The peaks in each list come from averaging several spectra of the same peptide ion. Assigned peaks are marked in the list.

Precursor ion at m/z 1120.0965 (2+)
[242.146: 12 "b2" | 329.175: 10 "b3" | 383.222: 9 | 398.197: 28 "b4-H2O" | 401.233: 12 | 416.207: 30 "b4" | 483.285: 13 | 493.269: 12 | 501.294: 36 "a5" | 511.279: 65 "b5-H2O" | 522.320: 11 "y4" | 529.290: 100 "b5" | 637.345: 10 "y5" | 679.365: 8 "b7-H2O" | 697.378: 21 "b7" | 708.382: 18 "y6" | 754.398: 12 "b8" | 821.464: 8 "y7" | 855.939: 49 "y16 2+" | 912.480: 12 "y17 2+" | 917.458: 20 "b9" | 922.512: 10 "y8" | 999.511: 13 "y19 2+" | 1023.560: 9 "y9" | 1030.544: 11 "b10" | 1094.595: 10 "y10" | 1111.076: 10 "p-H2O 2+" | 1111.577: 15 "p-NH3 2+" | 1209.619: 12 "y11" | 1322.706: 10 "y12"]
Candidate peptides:
1. IQSSLPAGYLDATTLADYLVK 99%
Formula: C102H163N23O33; Monoisotopic mass: 2238.1784 Da; Intensity explained: 92%; Cleavages seen: 15 of 20; Stretches of unproven order: I1-Q2, P6-A7, Y18-K21

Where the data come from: organism=Zea mays. Fragmentation technique: CID.